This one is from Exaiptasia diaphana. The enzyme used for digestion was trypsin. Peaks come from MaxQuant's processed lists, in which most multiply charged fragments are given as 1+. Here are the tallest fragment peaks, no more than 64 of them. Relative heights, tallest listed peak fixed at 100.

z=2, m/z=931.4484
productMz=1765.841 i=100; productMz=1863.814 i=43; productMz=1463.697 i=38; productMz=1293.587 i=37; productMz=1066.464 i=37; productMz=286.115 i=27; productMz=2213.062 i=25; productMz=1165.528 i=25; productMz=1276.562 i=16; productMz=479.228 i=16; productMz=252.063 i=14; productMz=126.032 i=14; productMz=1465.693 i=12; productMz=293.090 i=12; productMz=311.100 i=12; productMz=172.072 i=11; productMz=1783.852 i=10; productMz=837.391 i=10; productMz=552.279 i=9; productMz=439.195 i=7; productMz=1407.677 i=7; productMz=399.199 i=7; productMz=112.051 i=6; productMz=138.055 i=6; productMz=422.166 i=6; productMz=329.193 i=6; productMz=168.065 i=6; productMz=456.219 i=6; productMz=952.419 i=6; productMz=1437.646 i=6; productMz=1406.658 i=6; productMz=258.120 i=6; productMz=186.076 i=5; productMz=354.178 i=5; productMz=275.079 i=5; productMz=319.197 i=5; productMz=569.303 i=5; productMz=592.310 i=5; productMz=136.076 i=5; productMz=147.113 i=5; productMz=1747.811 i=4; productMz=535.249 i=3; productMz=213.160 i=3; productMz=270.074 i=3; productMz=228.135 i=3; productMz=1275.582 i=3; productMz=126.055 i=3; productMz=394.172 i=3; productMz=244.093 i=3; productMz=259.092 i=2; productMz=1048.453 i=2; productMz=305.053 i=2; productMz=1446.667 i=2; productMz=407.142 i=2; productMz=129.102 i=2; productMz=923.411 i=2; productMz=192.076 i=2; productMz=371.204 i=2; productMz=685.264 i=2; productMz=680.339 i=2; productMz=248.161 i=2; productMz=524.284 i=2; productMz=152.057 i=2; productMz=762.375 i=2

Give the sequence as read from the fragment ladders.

Taking the precursor at m/z 931.4484 with its charge of 2+, we get a neutral mass of 1860.882 Da.

Start at 19.018 (water plus a proton) and follow the y series from the C-terminus:
y1 147.113: +128.095 = K
y2 248.161: +101.048 = T
y3 319.197: +71.036 = A
y4 479.228: +160.031 = C(+57.02)
y5 592.310: +113.082 = L/I
y7 837.391: +245.081 = a gap (could be M + N, in either order)
y8 952.419: +115.028 = D
y9 1066.464: +114.045 = N
y10 1165.528: +99.064 = V
y11 1293.587: +128.059 = Q
y12 1406.658: +113.071 = L/I
y13 1463.697: +57.039 = G
The gap from the last y ion to the whole peptide (MH+) is 398.19, which corresponds to an unresolved gap

b series read N-terminus first; origin at a proton (1.007):
b2 172.072: +171.065 = a gap (could be G + N, in either order)
b3 286.115: +114.043 = N
b4 399.199: +113.084 = L/I
b5 456.219: +57.020 = G
b6 569.303: +113.084 = L/I

From these steps alone: <171.065>NLGLQVND<245.081>LC(+57.02)ATK. Any L could be I.

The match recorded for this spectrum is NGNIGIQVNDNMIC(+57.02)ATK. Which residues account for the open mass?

NG accounts for the 171.065 gap (calc. 171.064).
NM accounts for the 245.081 gap (calc. 245.083).
Total: 1860.882 Da calculated, 1860.882 Da from the precursor.

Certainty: very strong, 99%
Peak annotations:
m/z 129.102: y_1-H2O
m/z 147.113: y_1
m/z 172.072: b_2
m/z 228.135: int NI
m/z 248.161: y_2
m/z 258.120: a_3
m/z 286.115: b_3
m/z 319.197: y_3
m/z 371.204: a_4
m/z 399.199: b_4
m/z 439.195: b_5-NH3
m/z 456.219: b_5
m/z 479.228: y_4
m/z 552.279: b_6-NH3
m/z 569.303: b_6
m/z 592.310: y_5
m/z 680.339: b_7-NH3
m/z 837.391: y_7
m/z 952.419: y_8
m/z 1048.453: y_9-H2O
m/z 1066.464: y_9
m/z 1165.528: y_10
m/z 1275.582: y_11-H2O
m/z 1276.562: y_11-NH3
m/z 1293.587: y_11
m/z 1406.658: y_12
m/z 1407.677: y_12 isotope
m/z 1446.667: y_13-NH3
m/z 1463.697: y_13